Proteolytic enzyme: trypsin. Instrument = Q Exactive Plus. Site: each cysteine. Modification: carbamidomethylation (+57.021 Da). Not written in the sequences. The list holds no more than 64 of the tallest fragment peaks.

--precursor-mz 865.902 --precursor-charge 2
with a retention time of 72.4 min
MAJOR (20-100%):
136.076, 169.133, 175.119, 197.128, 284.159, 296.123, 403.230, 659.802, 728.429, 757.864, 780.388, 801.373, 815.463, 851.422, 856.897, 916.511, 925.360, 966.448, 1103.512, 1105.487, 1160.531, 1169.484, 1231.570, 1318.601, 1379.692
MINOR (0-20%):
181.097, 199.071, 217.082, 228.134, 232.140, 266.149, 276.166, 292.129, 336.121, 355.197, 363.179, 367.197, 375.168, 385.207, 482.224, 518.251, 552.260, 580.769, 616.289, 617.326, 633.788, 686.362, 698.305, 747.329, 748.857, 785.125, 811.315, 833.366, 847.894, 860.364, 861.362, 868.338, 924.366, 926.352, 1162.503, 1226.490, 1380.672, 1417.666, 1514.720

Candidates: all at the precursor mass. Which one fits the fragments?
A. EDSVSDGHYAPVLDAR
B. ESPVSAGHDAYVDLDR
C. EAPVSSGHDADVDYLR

Candidate B. How many b and y ions match? 2 for A, 20 for B and 9 for C.

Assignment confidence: firm
Assigned peaks: 136.076 is imm(Y), 169.133 is PV-28 internal, 175.119 is y1, 197.128 is PV internal, 199.071 is b2-18, 217.082 is b2, 266.149 is SPV-18 internal, 284.159 is SPV internal, 296.123 is b3-18, 355.197 is PVSA internal, 403.230 is y3, 482.224 is b5-18, 518.251 is y4, 552.260 is y9^2, 580.769 is y10^2, 616.289 is y11^2, 617.326 is y5, 659.802 is y12^2, 748.857 is y14-18^2, 757.864 is y14^2, 780.388 is y6, 801.373 is y15^2, 851.422 is y7, 856.897 is precursor-18^2, 966.448 is y8, 1103.512 is y9, 1160.531 is y10, 1231.570 is y11, 1318.601 is y12, 1417.666 is y13, 1514.720 is y14